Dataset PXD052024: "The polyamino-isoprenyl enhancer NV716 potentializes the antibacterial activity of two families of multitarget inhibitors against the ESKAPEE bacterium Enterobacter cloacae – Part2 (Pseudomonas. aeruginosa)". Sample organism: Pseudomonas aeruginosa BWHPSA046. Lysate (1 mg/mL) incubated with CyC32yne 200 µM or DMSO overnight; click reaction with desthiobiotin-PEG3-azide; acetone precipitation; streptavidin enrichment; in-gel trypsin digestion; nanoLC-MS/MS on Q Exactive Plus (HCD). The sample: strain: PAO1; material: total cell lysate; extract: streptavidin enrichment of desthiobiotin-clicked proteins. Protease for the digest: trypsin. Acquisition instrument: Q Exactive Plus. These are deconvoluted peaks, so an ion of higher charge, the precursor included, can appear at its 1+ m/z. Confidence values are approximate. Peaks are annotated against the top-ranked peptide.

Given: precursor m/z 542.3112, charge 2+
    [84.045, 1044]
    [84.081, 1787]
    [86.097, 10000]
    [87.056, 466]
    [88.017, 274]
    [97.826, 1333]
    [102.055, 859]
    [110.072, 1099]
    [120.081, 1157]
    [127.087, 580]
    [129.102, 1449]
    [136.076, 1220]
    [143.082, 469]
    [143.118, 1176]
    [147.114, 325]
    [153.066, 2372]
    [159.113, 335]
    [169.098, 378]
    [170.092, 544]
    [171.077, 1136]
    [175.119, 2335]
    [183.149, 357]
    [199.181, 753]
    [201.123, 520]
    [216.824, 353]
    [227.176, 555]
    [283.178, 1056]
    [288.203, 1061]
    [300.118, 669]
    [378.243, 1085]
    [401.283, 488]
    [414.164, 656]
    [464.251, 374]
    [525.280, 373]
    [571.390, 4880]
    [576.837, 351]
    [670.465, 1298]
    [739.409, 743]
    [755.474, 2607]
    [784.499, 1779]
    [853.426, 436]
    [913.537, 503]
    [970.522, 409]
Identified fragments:
mz,ion
175.119,y1
288.203,y2
401.283,y3
571.390,y5
670.465,y6
784.499,y7
913.537,y8
171.077,b2
300.118,b3
414.164,b4
153.066,b2-H2O
143.082,a2
199.181,int(IL-CO)
227.176,int(IL)
84.045,E-H2O immonium
86.097,L/I immonium
87.056,N immonium
102.055,E immonium
Candidate peptides: {"[+42.0106]-AGENVGILLR": 0.85}
Modified residues: acetylation on the N-terminus
Theoretical neutral mass: 1082.6084 Da
Error: -0.5 ppm
Explained intensity: 61%
Bonds covered: 7 of 9
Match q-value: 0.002
Species: Pseudomonas aeruginosa
Residues the ladder does not order: A1-G2, G6-I7